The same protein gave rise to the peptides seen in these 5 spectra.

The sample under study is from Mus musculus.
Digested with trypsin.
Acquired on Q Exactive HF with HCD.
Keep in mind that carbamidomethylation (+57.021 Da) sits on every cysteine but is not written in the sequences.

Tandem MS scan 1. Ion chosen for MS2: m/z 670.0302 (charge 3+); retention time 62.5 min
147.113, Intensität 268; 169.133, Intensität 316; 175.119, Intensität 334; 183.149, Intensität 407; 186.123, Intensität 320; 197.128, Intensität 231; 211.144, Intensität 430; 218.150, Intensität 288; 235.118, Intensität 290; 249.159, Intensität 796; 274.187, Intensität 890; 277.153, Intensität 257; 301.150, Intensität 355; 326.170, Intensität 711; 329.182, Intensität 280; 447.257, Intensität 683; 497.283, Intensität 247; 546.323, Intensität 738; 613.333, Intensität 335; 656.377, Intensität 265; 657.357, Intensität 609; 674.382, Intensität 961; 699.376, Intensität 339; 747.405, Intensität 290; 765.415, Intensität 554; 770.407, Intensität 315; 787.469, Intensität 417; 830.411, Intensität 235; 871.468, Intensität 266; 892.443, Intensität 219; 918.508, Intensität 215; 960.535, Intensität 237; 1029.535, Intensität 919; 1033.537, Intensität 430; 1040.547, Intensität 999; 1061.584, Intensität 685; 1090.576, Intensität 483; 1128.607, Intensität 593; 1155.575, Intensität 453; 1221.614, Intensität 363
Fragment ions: 147.113 is y1 +K, 218.150 is y2 +A, 447.257 is y4 +TQ, 546.323 is y5 +V, 674.382 is y6 +Q, 787.469 is y7 +I, 918.508 is y8 +M, 1033.537 is y9 +D, 765.415 is b7, 1090.576 is b10 +PLD, 1221.614 is b11 +M, 329.182 is y3-NH3, 656.377 is y6-H2O, 657.357 is y6-NH3, 1128.607 is y10-H2O, 613.333 is y11-H2O^2, 699.376 is y13-H2O^2, 747.405 is b7-H2O, 183.149 is PL-CO internal, 211.144 is PL internal, 249.159 is IY-CO internal, 277.153 is IY internal, 326.170 is PLD internal
Assignment: SKTIYTAPLDMIQVTQAK (very strong, 99%)
Probably mixed in: GKDPLMYFIEK [z=2] - 186.123 is b2, 301.150 is b3, 830.411 is y6, 1040.547 is y8, 1155.575 is y9

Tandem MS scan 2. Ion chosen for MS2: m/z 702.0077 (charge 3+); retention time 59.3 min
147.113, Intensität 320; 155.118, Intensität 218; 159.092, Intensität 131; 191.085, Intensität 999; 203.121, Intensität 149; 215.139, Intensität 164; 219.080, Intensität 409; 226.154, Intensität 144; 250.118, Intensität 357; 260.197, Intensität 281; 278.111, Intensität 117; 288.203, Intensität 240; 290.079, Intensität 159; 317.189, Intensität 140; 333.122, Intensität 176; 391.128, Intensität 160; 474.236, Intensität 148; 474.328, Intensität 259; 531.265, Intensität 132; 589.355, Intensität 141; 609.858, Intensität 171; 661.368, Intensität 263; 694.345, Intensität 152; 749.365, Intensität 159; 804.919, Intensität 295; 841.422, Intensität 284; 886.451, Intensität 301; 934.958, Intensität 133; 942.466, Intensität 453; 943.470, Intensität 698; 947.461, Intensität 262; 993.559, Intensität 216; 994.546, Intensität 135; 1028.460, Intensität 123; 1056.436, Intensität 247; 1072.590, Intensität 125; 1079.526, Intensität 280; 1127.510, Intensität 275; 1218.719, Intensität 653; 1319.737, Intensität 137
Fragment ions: 147.113 is y1 +K, 260.197 is y2 +L, 474.328 is y4 +TL, 589.355 is y5 +D, 993.559 is y8 +YQL, 1218.719 is y10 +PK, 609.858 is y10^2, 804.919 is y13^2 +CET, 886.451 is y14^2 +Y, 943.470 is y15^2 +N, 219.080 is b2 +SM, 333.122 is b3 +N, 934.958 is y15-NH3^2, 191.085 is a2, 215.139 is TL internal, 226.154 is PK internal, 250.118 is NY-CO internal, 278.111 is NY internal, 290.079 is CE internal, 391.128 is CET internal
Assignment: SMNYCETPKYQLDTLLK (very strong, 99%)

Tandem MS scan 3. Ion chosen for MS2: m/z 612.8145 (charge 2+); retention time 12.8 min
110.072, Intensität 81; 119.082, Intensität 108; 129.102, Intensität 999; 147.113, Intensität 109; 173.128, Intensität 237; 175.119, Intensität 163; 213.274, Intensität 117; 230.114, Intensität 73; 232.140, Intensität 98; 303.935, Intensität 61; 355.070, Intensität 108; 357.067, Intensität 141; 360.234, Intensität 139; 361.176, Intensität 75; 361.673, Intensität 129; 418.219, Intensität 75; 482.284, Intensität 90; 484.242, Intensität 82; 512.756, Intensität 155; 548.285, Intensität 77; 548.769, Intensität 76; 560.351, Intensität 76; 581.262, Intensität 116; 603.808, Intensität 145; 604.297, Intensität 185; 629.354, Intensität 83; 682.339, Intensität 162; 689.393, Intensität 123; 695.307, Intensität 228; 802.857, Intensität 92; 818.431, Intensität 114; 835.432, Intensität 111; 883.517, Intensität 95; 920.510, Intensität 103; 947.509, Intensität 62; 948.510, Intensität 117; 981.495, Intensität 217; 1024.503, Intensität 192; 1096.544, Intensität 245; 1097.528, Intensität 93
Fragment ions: 175.119 is y1 +R, 232.140 is y2 +G, 360.234 is y3 +K, 560.351 is y5 +SI, 689.393 is y6 +E, 818.431 is y7 +E, 981.495 is y8 +Y, 548.769 is y9^2 +D, 603.808 is prec-H2O^2, 604.297 is prec-NH3^2
Assignment: KDYEESIKGR (very strong, 99%)

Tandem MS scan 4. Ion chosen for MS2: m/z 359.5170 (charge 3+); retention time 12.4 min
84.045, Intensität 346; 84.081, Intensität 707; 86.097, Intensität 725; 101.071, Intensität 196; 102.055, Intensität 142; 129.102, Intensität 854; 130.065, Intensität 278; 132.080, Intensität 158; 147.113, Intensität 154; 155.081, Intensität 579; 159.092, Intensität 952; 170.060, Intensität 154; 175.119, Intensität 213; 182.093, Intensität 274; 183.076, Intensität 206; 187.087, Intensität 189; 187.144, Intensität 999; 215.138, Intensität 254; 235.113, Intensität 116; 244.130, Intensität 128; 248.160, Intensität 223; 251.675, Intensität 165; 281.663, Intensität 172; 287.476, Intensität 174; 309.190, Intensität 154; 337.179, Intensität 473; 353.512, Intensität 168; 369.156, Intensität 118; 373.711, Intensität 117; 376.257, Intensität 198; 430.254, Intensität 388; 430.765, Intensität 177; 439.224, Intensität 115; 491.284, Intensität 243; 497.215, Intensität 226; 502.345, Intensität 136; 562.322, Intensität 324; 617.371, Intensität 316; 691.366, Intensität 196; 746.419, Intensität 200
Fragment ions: 147.113 is y1 +K, 248.160 is y2 +T, 376.257 is y3 +K, 491.284 is y4 +D, 562.322 is y5 +A, 281.663 is y5^2, 691.366 is y6 +E, 439.224 is y7^2 +W, 129.102 is y1-H2O, 337.179 is y6-H2O^2, 182.093 is b2-H2O, 183.076 is b2-NH3, 369.156 is b3-NH3, 497.215 is b4-H2O, 101.071 is a1, 353.512 is prec-H2O^3, 84.045 is Imm-E-H2O, 84.081 is Imm-K-NH3, 102.055 is Imm-E, 159.092 is Imm-W
Assignment: QAWEADKTK (very strong, 99%)

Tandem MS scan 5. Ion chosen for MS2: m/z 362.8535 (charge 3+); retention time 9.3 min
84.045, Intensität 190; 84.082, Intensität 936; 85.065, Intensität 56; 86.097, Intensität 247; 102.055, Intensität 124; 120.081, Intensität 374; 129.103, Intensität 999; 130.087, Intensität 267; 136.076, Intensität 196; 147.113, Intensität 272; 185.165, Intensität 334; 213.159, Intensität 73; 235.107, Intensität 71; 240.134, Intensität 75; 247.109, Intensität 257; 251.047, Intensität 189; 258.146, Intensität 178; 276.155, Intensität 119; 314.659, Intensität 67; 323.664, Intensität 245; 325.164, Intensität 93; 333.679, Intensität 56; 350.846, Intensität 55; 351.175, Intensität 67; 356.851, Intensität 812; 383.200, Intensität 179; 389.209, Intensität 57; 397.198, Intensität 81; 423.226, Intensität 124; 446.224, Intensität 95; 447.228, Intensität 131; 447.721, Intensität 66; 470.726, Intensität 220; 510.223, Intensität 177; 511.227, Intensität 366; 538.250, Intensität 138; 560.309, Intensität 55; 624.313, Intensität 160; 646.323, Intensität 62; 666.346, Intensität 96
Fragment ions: 147.113 is y1 +K, 276.155 is y2 +E, 423.226 is y3 +F, 538.250 is y4 +D, 666.346 is y5 +K, 333.679 is y5^2, 470.726 is b7^2, 129.103 is y1-H2O, 130.087 is y1-NH3, 258.146 is y2-H2O, 325.164 is y5-NH3^2, 389.209 is y6-NH3^2, 646.323 is b5-H2O, 323.664 is b5-H2O^2, 397.198 is b6-H2O^2, 102.055 is a1, 356.851 is prec-H2O^3, 84.045 is Imm-E-H2O, 84.082 is Imm-K-NH3, 120.081 is Imm-F, 136.076 is Imm-Y
Assignment: EYKKDFEK (very strong, 99%)

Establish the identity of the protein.
Nebulin (Neb, A0A571BF58).